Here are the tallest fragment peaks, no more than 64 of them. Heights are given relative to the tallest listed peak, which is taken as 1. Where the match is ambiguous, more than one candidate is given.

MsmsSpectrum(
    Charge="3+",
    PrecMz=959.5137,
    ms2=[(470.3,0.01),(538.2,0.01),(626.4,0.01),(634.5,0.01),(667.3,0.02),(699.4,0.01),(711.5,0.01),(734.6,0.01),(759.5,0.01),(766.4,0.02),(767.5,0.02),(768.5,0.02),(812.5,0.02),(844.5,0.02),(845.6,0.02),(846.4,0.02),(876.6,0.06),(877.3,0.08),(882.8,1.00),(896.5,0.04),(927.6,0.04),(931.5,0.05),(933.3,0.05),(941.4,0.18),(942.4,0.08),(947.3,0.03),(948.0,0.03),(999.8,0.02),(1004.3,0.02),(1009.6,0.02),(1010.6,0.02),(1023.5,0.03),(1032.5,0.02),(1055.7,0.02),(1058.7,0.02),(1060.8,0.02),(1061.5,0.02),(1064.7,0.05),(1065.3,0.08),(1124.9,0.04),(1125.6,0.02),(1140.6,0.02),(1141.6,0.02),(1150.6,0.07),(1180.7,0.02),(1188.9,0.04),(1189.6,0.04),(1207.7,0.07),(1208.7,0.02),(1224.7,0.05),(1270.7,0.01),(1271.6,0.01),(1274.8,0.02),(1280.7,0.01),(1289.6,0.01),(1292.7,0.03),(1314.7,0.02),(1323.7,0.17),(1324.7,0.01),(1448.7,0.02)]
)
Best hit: TEPTAQQNLALQLAEK(+4)LGSLVENNER(+6) - near certain
Formula: C115[13C]6H200[2H]4N36O44
Calculated monoisotopic mass: 2875.5284 Da
Precursor mass error: -3.2 ppm
Matched intensity: 50%
Observed mass: 2875.519 Da
Residues the ladder does not order: T1-E2, P3-T4, A5-N8, L9-L17, G18-L20, V21-R26
Ion assignments: 766.4 is y6, 1023.5 is y9, 1004.3 is y18^2, 1224.7 is y22^2, 1323.7 is y24^2, 882.8 is y24^3, 927.6 is b17^2, 1150.6 is b11-NH3, 877.3 is y24-H2O^3 or y24-NH3^3

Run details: The sample was taken from Homo sapiens. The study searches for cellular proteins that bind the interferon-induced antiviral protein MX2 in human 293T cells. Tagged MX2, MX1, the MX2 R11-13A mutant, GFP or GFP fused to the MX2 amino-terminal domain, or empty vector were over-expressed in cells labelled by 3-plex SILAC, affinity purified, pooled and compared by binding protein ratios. Recorded for this sample: strain: 293T; material: cell lysate; extract: streptavidin affinity purification. Digestion of the proteins employed trypsin. Mass spectrometer: LTQ Orbitrap Velos. Fragment m/z values are accurate only to about 0.5.